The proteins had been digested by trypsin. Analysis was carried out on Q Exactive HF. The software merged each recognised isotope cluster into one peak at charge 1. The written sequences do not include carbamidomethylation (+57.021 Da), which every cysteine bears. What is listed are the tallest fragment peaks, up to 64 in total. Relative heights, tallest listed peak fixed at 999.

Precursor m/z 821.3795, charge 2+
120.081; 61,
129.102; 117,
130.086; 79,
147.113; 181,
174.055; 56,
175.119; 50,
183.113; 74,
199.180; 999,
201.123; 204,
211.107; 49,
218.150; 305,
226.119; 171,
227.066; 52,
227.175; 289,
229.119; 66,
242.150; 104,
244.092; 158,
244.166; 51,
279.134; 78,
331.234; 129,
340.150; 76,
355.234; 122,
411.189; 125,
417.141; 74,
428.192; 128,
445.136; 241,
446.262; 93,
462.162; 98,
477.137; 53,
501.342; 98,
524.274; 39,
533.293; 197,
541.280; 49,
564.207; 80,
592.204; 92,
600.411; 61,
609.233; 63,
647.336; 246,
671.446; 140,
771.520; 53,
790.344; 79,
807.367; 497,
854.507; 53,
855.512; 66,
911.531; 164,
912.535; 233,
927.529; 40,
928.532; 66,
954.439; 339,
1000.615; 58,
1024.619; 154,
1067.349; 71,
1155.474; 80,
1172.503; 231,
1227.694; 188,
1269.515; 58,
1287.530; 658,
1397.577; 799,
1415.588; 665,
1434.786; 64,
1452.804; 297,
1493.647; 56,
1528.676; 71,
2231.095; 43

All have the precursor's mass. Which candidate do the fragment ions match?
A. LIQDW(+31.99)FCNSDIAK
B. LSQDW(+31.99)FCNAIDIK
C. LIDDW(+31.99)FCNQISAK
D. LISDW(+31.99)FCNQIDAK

It's A: LIQDW(+31.99)FCNSDIAK. Match counts for b and y ions: 14 for A, 3 for B, 5 for C and 6 for D.

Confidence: highly likely, 90%
Assigned peaks: 199.180 = a2, 1397.577 = y11-H2O, 1415.588 = y11, 1287.530 = y10, 807.367 = y7, 954.439 = y8, 218.150 = y2, 227.175 = b2, 647.336 = y6, 1172.503 = y9, 201.123 = y2-NH3, 533.293 = y5, 147.113 = y1, 244.092 = internal QD, 331.234 = y3, 355.234 = b3, 129.102 = y1-H2O, 242.150 = internal IQ, 462.162 = internal QDW(+31.99), 446.262 = y4, 1155.474 = y9-NH3, 130.086 = y1-NH3, 790.344 = y7-NH3, 1528.676 = y12, 229.119 = internal DI, 609.233 = internal QDW(+31.99)F, 120.081 = imm(F), 1269.515 = y10-H2O, 477.137 = internal CNSD